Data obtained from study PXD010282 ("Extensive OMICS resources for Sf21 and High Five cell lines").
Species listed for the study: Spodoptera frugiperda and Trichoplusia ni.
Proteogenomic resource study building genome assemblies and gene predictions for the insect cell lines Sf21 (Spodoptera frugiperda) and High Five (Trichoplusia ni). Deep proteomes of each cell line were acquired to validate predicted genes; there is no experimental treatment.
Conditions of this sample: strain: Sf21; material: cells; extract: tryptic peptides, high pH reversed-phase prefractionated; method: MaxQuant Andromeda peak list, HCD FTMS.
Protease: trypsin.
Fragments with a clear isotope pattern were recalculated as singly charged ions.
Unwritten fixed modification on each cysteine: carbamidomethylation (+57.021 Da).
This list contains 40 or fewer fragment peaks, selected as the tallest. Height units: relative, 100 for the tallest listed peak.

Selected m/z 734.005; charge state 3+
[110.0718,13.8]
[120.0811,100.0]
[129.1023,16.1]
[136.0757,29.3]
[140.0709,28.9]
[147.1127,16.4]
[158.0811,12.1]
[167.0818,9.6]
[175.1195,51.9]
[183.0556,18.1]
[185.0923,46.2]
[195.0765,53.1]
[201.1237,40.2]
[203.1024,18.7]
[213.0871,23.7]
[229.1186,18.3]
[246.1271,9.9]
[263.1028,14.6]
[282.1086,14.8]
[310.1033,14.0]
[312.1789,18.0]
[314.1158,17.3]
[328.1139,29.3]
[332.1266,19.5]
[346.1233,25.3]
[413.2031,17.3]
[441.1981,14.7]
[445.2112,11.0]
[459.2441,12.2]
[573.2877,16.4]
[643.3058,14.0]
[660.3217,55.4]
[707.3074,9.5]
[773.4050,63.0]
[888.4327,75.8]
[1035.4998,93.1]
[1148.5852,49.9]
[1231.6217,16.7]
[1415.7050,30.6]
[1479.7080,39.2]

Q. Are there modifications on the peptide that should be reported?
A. The answer is yes: oxidation on M9.

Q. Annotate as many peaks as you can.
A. 175.1195 -> y1; 312.1789 -> y2; 459.2441 -> y3; 573.2877 -> y4; 660.3217 -> y5; 773.4050 -> y6; 888.4327 -> y7; 1035.4998 -> y8; 1148.5852 -> y9; 1479.7080 -> y12; 346.1233 -> b3; 1231.6217 -> y10-CH4SO; 1415.7050 -> y12-CH4SO; 213.0871 -> b2-H2O; 328.1139 -> b3-H2O; 441.1981 -> b4-H2O; 203.1024 -> a2; 167.0818 -> int PS-H2O; 185.0923 -> int PS; 201.1237 -> int LS; 229.1186 -> int DL; 263.1028 -> int FD; 314.1158 -> int PSM[+15.9949]-H2O; 332.1266 -> int PSM[+15.9949]; 445.2112 -> int PSM[+15.9949]L; 707.3074 -> int PSM[+15.9949]LFD; 110.0718 -> H immonium; 120.0811 -> F immonium

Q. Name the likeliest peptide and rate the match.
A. ETDLFDPSM[+15.9949]LFDLSNFHR (0.99)